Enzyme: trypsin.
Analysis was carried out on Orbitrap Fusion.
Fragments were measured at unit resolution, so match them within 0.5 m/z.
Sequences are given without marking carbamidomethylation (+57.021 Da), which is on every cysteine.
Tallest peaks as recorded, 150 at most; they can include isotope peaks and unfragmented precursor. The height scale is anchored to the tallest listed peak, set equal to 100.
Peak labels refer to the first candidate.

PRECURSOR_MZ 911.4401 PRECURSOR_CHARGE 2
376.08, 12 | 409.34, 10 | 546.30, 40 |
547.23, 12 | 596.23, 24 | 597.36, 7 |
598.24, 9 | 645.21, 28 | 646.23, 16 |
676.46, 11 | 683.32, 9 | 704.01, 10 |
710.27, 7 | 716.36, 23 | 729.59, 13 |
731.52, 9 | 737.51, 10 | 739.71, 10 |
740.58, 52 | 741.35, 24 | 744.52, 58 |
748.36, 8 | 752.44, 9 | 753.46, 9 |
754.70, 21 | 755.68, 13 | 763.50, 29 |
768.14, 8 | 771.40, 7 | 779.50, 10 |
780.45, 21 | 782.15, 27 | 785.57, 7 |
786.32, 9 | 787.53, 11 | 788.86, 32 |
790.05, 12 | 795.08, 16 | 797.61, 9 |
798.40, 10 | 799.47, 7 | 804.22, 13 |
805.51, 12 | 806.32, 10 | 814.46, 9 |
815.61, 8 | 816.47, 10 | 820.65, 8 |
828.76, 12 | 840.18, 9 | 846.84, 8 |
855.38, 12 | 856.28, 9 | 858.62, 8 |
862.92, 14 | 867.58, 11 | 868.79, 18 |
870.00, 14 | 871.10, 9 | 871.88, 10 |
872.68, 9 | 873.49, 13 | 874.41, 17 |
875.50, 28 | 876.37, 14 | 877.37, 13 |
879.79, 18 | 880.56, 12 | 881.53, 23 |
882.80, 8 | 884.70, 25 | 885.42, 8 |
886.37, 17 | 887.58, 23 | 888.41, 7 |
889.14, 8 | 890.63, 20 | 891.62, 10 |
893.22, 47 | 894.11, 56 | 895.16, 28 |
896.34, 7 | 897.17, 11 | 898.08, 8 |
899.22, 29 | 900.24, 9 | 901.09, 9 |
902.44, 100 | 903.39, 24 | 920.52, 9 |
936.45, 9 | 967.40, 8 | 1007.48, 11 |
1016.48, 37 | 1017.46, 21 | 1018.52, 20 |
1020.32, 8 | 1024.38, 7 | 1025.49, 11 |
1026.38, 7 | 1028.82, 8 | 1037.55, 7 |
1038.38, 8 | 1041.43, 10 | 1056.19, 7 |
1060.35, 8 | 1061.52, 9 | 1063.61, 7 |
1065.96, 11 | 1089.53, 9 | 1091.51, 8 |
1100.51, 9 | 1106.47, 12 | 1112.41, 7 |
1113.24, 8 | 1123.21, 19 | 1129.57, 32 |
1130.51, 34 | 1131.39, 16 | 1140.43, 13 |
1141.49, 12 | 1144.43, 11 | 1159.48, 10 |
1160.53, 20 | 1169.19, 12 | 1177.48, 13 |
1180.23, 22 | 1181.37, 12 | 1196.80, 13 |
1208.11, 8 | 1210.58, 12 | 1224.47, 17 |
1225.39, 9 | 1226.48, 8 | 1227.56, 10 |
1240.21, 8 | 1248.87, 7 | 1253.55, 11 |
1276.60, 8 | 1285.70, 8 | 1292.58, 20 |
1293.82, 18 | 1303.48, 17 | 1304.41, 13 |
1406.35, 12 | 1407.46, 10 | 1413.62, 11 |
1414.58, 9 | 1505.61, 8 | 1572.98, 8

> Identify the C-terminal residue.
It is arginine (R).

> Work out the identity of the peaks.
409.34: y3 +SFR; 546.30: y4 +H; 716.36: y6 +AV; 1016.48: y8 +NW; 1129.57: y9 +L; 1292.58: y10 +Y; 704.01: y11++ +N; 1106.47: b9; 1177.48: b10 +A; 1276.60: b11 +V; 1413.62: b12 +H; 885.42: y7-NH3; 1159.48: b10-H2O; 1160.53: b10-NH3; 547.23: y4 M+1; 1017.46: y8 M+1; 1414.58: b12 M+1

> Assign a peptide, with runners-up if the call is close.
SEQANYLNWAVHSFR
Confidence: 0.99
Could also be: none in contention

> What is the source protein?
5-methyltetrahydropteroyltriglutamate--homocysteine S-methyltransferase (KP509_12G086700, A0A8T2TNS2), residues 723 to 737.

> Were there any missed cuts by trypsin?
Missed cleavages: none.

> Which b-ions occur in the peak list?
b9, b10, b11 and b12.